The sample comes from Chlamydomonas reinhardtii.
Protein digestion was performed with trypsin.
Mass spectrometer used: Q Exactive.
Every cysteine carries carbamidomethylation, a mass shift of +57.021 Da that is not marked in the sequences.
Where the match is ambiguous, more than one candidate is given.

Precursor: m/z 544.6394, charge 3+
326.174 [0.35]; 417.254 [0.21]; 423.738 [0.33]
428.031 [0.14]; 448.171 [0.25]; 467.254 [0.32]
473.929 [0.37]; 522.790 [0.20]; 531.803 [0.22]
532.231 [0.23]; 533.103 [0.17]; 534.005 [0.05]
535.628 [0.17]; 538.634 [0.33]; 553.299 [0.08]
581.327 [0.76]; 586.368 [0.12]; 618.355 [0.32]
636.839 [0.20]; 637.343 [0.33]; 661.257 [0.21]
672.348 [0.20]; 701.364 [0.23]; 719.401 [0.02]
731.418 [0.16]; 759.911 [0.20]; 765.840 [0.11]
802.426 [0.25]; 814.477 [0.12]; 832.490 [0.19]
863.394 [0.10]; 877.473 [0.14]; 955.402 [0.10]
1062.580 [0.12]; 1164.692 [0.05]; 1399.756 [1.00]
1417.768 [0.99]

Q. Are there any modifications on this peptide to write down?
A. The answer is no.

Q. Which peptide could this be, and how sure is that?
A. {"LTQQVETLTDSLKR": 0.99}

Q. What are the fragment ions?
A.
| m/z | ion |
|---|---|
| 326.174 | b3-NH3 |
| 522.790 | y9-H2O++ |
| 538.634 | p-H2O+++ |
| 553.299 | b5-NH3 |
| 581.327 | y10++ |
| 618.355 | y5 |
| 636.839 | y11-NH3++ |
| 719.401 | y6 |
| 759.911 | y13++ |
| 814.477 | y7-H2O |
| 832.490 | y7 |
| 1062.580 | y9 |
| 1399.756 | y12-H2O |
| 1417.768 | y12 |

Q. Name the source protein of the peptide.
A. GrpE protein homolog (CHLRE_08g370450v5, A8JES1), residues 104 to 117.

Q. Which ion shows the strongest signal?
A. The ion at m/z 1399.756 is y12-H2O, corresponding to the last 12 residues (QQVETLTDSLKR), charge 1+ after loss of water.